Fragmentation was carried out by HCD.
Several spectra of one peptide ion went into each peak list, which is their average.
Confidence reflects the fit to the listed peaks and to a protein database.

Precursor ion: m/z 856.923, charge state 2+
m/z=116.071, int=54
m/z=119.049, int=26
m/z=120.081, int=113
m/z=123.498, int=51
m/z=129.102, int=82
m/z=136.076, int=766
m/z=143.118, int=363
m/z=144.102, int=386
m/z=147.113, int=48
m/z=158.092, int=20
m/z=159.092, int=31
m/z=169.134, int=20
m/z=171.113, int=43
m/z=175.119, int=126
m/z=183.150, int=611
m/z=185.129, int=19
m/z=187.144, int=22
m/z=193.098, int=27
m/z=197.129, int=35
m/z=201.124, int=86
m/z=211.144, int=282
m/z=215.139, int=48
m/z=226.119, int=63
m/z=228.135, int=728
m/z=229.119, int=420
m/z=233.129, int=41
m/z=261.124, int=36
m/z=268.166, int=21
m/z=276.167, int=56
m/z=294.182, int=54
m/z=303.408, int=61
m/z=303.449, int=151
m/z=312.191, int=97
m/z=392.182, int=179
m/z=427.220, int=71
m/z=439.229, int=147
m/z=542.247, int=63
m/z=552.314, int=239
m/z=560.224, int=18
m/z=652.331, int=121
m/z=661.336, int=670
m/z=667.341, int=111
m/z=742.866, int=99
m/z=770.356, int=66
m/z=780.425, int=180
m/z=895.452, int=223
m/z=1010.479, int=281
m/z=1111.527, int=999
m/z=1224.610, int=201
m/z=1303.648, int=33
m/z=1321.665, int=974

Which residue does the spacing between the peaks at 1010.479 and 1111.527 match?
A gap of 101.048 fits threonine (T), residue mass 101.048.

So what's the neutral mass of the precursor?
1711.831 Da [(m/z − 1.00728) × 2].

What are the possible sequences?
#1 (cm)-LGYPITDDLDIYTR (0.99)

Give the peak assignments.
imm(Y) 136.076
a1 144.102
y1-NH3 158.092
y1 175.119
PI-CO internal 183.150
IT-CO internal 187.144
IT-H2O internal 197.129
a2 201.124
PI internal 211.144
IT internal 215.139
b2 229.119
YP-CO internal 233.129
YP internal 261.124
y2 276.167
PIT-H2O internal 294.182
PIT internal 312.191
b3 392.182
PITD internal 427.220
y3 439.229
PITDD internal 542.247
y4 552.314
y11-H2O++ 652.331
y11++ 661.336
y5 667.341
y12++ 742.866
y6 780.425
y7 895.452
y8 1010.479
y9 1111.527
y10 1224.610
y11-H2O 1303.648
y11 1321.665

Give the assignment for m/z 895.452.
For m/z 895.452, the assignment is y7: the last 7 residues (DLDIYTR), charge 1+.

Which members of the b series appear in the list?
b2 and b3.

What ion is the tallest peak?
That peak, m/z 1111.527, is y9: the last 9 residues (TDDLDIYTR), charge 1+.

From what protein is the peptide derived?
Outer membrane protein A (ompA, P0A910), residues 104 to 117.